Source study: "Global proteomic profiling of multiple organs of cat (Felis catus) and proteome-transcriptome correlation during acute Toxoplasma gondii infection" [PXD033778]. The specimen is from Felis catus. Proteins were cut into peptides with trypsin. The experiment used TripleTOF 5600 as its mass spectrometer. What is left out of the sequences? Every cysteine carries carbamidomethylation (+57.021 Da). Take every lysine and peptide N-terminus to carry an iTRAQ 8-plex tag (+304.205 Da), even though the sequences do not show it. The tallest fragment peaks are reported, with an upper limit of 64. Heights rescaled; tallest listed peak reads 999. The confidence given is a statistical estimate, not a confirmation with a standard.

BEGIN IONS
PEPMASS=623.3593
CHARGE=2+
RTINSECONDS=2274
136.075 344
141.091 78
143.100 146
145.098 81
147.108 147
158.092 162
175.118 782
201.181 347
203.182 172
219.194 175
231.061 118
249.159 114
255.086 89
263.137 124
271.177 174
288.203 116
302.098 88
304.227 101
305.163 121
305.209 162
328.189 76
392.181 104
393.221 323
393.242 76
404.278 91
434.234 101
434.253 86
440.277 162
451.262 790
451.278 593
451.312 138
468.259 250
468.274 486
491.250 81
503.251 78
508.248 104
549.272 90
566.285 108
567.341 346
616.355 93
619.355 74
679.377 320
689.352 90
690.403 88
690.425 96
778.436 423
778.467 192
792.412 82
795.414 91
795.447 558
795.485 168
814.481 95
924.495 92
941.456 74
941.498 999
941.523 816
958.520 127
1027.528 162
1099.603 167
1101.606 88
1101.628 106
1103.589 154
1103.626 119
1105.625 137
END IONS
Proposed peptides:
  YVLDYLR (high, 99%)
Calculated mass: 1244.7072 Da
Species: Felis catus
Assignments: y1 +R at 175.118 | y2 +L at 288.203 | y3 +Y at 451.262 | y4 +D at 566.285 | y5 +L at 679.377 | y6 +V at 778.436 | b1 +Y at 468.274 | b2 +V at 567.341 | b4 +LD at 795.447 | b5 +Y at 958.520 | y1-NH3 at 158.092 | y2-NH3 at 271.177 | y3-NH3 at 434.234 | y4-NH3 at 549.272 | a1 at 440.277 | LDY internal at 392.181 | VLDY internal at 491.250 | imm. Y at 136.075 | intact tag at 305.209